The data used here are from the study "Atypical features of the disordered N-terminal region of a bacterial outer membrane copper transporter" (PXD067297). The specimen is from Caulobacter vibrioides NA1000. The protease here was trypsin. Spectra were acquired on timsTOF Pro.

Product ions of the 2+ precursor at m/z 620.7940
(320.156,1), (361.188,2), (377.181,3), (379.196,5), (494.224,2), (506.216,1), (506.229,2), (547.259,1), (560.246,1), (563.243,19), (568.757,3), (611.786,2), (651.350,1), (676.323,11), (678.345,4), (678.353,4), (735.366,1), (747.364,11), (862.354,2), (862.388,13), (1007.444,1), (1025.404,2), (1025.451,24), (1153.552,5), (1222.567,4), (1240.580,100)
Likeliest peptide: SKYDAIGESDR (prob. 0.99)
Monoisotopic mass: 1239.5731 Da | Mass error: +0.2 ppm | Bonds covered: 8 of 10 | Observed mass: 1239.573 Da | Order taken from the database: S9-R11
Annotation: y3 at 377.181, y4 at 506.216, y5 at 563.243, y6 at 676.323, y7 at 747.364, y8 at 862.388, y9 at 1025.451, y10 at 1153.552, b3 at 379.196, b4 at 494.224, b6 at 678.345, b7 at 735.366, y9-H2O at 1007.444, y10-NH3++ at 568.757, b3-H2O at 361.188, b5-H2O at 547.259, precursor-H2O++ at 611.786, precursor at 1240.580